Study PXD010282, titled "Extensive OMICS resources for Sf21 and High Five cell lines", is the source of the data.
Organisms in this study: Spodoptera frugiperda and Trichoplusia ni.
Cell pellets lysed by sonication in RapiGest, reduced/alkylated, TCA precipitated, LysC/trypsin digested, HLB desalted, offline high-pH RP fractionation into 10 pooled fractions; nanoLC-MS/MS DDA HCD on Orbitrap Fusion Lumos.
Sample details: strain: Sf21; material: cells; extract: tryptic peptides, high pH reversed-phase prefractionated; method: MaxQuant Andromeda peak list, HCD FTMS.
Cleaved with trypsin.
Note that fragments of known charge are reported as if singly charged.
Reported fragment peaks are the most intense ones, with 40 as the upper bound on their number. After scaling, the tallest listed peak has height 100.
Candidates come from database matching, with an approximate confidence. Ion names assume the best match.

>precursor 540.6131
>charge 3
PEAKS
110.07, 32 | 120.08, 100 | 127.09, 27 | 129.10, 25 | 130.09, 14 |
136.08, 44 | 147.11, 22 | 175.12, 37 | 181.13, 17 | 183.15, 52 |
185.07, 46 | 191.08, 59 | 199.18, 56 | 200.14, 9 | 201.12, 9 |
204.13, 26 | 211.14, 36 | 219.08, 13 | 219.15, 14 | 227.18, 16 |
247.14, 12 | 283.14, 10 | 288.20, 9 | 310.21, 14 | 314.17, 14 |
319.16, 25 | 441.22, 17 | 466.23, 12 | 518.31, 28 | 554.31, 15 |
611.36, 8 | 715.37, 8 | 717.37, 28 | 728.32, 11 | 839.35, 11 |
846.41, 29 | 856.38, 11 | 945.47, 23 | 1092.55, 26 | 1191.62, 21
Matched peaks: 175.12 y1; 441.22 y3; 554.31 y4; 717.37 y5; 846.41 y6; 945.47 y7; 1092.55 y8; 1191.62 y9; 219.08 b2; 611.36 b6-CH4SO; 191.08 a2; 183.15 internal PI-CO; 211.14 internal PI; 219.15 internal VF-CO; 247.14 internal VF; 310.21 internal PIV; 110.07 imm(H); 120.08 imm(F); 136.08 imm(Y)
Assignment: M[Oxidation]APIVFVEYLHER (good) / M[Oxidation]APLVFVEYLHER (speculative)
The sequence fits with Ile and with Leu.
Chemical formula: C75H114N18O20S
Calculated monoisotopic mass: 1618.8177 Da
Explained intensity: 59%
Bond coverage: 9 of 12